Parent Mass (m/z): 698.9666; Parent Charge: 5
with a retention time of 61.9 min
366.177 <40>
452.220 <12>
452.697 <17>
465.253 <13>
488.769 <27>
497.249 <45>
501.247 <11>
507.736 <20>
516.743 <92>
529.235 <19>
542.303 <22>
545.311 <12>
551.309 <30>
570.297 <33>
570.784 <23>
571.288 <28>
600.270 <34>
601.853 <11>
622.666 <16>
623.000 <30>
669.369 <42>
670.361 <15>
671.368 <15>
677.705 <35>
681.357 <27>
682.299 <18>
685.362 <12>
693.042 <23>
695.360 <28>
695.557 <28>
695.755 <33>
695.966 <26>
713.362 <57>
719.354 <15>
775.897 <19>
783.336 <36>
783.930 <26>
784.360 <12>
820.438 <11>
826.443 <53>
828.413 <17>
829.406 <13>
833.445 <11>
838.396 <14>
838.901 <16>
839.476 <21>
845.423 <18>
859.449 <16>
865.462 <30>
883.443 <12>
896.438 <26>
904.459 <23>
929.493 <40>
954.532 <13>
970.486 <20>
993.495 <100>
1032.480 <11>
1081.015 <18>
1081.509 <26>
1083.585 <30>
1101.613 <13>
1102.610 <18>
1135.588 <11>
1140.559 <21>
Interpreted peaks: 516.743 is y9++; 669.369 is b6+; 677.705 is b20+++; 570.297 is b5+; 695.755 is p-NH3^5 13C; 695.360 is p-H2O^5; 695.557 is p-NH3^5; 488.769 is b9++; 1081.509 is y21++ 13C; 542.303 is a5+; 839.476 is b8+; 507.736 is y9-H2O++; 1081.015 is y21++; 838.901 is y16++ 13C; 838.396 is y16++; 829.406 is y16-H2O++; 545.311 is b10++; 820.438 is b24+++; 1032.480 is y9+; 601.853 is b11++
Call: RTSPQVLGHILKPGTTESGALSLDPSHIGDLQK and a potassium ion in place of a proton (+37.956 Da), position not fixed by the fragments
Confidence: low, 40%
Other contenders: other [low, 60%]

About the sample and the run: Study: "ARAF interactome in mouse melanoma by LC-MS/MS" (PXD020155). The origin of the sample is Mus musculus. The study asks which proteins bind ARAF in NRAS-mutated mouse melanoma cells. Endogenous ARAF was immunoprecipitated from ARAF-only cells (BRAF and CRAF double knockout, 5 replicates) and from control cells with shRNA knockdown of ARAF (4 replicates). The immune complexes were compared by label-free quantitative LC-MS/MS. Experimental condition: strain: NRAS-mutated mouse melanoma cells; material: cultured melanoma cells; medium: HAM F-12 with 10% fetal bovine serum; extract: anti-ARAF immunoprecipitation, on-bead tryptic digest. Digestion: trypsin. The fragmentation method was HCD, and the measurements were made on Q Exactive HF-X.